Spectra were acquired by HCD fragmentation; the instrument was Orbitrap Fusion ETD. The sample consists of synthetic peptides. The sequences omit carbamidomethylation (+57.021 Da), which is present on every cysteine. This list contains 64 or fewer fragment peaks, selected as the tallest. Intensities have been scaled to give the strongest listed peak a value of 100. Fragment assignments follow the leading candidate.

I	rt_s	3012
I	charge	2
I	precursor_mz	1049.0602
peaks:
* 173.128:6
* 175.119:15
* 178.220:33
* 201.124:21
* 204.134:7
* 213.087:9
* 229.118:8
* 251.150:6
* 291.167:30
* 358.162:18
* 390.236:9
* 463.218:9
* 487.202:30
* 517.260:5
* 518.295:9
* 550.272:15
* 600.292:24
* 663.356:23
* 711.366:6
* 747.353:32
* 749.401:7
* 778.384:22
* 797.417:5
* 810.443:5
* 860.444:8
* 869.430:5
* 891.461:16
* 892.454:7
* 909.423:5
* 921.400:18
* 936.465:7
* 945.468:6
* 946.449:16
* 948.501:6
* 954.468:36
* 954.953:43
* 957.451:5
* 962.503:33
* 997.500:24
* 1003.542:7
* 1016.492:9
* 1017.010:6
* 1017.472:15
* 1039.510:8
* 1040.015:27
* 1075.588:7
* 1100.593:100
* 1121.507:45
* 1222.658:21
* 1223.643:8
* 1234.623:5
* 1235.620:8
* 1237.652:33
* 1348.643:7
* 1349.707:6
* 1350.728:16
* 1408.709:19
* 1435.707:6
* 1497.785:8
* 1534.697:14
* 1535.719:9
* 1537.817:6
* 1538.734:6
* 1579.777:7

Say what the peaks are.
204.134 y2, 291.167 y3, 390.236 y4, 518.295 y5, 1003.542 y10, 1100.593 y11, 1237.652 y12, 1350.728 y13, 1497.785 y14, 749.401 y14²⁺, 229.118 b2, 358.162 b3, 487.202 b4, 600.292 b5, 747.353 b6, 860.444 b7, 997.500 b8, 1579.777 b14, 201.124 a2, 251.150 internal LH

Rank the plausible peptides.
DLEEIFLHPGESVIQVSGK, probability 0.90

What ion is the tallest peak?
Peak at m/z 1100.593, assigned y11: the last 11 residues (PGESVIQVSGK), charge 1+.

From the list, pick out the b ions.
b2, b3, b4, b5, b6, b7, b8 and b14.

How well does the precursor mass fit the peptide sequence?
Calc. m/z 1049.0468, error +12.8 ppm.